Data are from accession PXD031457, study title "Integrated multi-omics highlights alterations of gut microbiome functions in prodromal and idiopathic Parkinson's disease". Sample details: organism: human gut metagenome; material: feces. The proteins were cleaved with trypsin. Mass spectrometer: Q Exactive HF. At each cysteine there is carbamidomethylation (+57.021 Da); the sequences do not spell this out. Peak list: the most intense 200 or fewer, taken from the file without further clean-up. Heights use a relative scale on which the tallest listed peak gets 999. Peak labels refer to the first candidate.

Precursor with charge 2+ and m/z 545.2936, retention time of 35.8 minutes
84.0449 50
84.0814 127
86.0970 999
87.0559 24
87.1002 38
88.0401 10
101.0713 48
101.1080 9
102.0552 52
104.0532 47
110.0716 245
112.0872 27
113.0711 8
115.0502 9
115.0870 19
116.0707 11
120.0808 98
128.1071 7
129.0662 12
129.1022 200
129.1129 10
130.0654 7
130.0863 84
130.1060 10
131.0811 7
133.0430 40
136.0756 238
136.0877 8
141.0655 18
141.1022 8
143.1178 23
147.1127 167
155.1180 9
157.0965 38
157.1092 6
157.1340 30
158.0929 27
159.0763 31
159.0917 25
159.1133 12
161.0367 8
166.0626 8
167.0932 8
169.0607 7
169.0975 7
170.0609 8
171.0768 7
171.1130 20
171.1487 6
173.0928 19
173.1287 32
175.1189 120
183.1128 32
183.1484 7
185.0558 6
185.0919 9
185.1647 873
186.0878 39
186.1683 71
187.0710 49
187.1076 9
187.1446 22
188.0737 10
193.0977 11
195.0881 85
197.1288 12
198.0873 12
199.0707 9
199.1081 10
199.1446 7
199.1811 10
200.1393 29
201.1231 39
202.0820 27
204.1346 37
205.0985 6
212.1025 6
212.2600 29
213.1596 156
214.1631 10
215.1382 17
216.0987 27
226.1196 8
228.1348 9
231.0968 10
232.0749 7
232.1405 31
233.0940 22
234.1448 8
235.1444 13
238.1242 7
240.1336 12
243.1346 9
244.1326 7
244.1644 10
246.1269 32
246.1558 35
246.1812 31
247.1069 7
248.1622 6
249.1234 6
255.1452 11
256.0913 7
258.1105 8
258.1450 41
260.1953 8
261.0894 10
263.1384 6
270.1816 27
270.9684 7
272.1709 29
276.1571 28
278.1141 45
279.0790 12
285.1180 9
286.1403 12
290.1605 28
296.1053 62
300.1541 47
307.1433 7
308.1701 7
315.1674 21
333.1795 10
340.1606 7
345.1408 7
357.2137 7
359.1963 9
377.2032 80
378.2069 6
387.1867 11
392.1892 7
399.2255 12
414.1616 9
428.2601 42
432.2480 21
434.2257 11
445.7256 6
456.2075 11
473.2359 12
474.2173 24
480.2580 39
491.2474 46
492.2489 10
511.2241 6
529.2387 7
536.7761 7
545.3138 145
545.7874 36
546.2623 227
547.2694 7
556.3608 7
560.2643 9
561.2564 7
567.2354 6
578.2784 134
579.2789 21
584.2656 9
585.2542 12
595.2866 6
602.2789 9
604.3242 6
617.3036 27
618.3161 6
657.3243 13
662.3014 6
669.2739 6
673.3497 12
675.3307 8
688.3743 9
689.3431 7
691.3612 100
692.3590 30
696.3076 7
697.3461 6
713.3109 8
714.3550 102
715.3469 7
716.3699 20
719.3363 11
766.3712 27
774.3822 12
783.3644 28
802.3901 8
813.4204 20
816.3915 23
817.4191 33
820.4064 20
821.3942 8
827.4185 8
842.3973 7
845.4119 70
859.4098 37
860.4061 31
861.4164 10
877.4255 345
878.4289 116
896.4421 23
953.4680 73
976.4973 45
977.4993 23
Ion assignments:
  84.0449 immonium E-H2O
  84.0814 immonium K-NH3
  86.0970 immonium L/I
  87.0559 immonium N
  87.1002 immonium L/I iso1
  101.1080 immonium K
  102.0552 immonium E
  129.1022 y1-H2O+
  130.0863 y1-NH3+
  147.1127 y1+
  157.0965 int VG
  159.0763 int GE-CO
  169.0607 int GE-H2O
  173.1287 int LS-CO
  183.1128 int LS-H2O
  185.1647 a2+
  186.1683 a2+ iso1
  187.0710 int GE
  188.0737 int GE iso1
  198.0873 int NT-H2O
  201.1231 int LS
  202.0820 int SN
  213.1596 b2+
  214.1631 b2+ iso1
  215.1382 int EL-CO
  216.0987 int NT
  231.0968 int TE
  243.1346 int EL
  258.1450 y2-H2O+
  270.1816 b3+
  276.1571 y2+
  286.1403 int VGE
  300.1541 int GEL
  315.1674 int LSN
  345.1408 int NTE
  359.1963 y3-H2O+
  377.2032 y3+
  378.2069 y3+ iso1
  387.1867 int GELS
  399.2255 b4+
  473.2359 y4-H2O+
  474.2173 y4-NH3+
  491.2474 y4+
  492.2489 y4+ iso1
  536.7761 precursor-NH3++
  560.2643 y5-H2O+
  561.2564 y5-NH3+
  578.2784 y5+
  579.2789 y5+ iso1
  673.3497 y6-H2O+
  691.3612 y6+
  692.3590 y6+ iso1
  802.3901 y7-H2O+
  820.4064 y7+
  859.4098 y8-H2O+
  860.4061 y8-H2O+ iso1
  861.4164 y8-H2O+ iso2
  877.4255 y8+
  878.4289 y8+ iso1
  976.4973 y9+
  977.4993 y9+ iso1
Sequence: LVGELSNTEK
Conf.: 99%
Alternatives: none
Modifications: none | Chemical formula: C46H80N12O18 | Error: +1.2 ppm | Share of listed intensity explained: 58% | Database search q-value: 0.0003 | Precursor neutral mass: 1088.573 Da